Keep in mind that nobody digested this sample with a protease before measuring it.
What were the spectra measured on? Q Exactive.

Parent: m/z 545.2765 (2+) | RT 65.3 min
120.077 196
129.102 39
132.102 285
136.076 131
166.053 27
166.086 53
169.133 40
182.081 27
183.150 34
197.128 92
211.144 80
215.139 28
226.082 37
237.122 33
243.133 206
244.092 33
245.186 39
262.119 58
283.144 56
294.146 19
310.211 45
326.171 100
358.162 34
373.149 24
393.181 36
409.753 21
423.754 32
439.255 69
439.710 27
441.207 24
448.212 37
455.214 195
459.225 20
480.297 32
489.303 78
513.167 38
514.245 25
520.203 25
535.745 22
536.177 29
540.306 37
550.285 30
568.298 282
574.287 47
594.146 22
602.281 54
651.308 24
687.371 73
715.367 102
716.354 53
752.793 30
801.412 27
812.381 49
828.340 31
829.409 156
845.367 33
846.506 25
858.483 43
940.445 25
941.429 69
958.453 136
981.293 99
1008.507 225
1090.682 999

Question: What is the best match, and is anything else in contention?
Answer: LPVEEFNEL, probability 0.98

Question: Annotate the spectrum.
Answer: y1 132.10; b2 211.14; b3 310.21; b4 439.26; b5 568.30; b6 715.37; b7 829.41; b8 958.45; y2-H2O 243.13; y3-NH3 358.16; b5-H2O 550.29; b7-NH3 812.38; b8-H2O 940.45; b8-NH3 941.43; a2 183.15; a5 540.31; a6 687.37; a7 801.41; int. PVE 326.17; int. PVEE 455.21; int. EEFN 520.20; int. PVEEF 602.28